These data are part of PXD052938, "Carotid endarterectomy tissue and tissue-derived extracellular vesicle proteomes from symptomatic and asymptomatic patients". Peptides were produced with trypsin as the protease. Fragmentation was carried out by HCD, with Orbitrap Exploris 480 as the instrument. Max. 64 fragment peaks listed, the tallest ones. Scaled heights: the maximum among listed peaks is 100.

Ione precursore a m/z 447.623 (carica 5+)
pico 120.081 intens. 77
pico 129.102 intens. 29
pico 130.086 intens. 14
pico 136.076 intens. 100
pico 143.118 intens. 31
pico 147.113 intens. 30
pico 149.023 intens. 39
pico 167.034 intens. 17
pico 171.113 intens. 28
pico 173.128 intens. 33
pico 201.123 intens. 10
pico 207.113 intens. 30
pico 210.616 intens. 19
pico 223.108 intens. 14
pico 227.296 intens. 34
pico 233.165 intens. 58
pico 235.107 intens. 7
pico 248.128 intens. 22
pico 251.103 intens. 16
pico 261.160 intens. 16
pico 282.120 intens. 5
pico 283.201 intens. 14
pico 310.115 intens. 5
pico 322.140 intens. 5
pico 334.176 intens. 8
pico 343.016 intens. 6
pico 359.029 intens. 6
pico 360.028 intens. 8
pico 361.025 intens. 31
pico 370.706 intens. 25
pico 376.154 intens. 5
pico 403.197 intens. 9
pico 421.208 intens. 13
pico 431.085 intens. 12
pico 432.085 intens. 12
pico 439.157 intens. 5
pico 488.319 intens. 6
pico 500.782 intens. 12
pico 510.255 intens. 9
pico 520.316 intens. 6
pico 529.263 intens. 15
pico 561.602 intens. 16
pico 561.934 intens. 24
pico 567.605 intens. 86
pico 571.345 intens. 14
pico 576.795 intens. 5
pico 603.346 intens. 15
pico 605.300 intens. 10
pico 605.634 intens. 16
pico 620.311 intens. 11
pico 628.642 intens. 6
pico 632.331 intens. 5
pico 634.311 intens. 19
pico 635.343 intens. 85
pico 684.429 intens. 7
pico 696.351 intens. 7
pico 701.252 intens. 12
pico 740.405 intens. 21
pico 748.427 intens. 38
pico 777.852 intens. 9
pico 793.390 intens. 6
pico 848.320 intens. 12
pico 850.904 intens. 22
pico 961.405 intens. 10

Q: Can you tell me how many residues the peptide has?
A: It contains 19 residues.

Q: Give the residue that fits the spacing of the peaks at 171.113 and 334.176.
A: Observed difference: 163.063. Matching residue: tyrosine (Y). Residue mass: 163.063.

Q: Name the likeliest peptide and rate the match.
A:
1) VAYSLN[Deamidated]GHEFDFIHDVNKK, confident

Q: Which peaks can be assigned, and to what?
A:
120.081,immonium F
129.102,y1-H2O
130.086,y1-NH3
136.076,immonium Y
143.118,a2
147.113,y1
171.113,b2
173.128,internal SL-CO
201.123,internal SL
207.113,internal AY-CO
223.108,internal YS-CO
233.165,internal FI-CO
235.107,internal AY
251.103,internal YS
261.160,internal FI
310.115,internal N[Deamidated]GH
322.140,internal AYS
334.176,b3
370.706,y6^2
403.197,b4-H2O
421.208,b4
439.157,internal N[Deamidated]GHE
488.319,y4
500.782,y8^2
510.255,y12^3
529.263,y13^3
567.605,y14^3
603.346,y5
605.300,y15^3
605.634,y15^3 13C
634.311,y16^3
696.351,y11^2
740.405,y6
793.390,y13^2
850.904,y14^2

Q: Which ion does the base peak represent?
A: At m/z 136.076: immonium Y, corresponding to the immonium ion of tyrosine.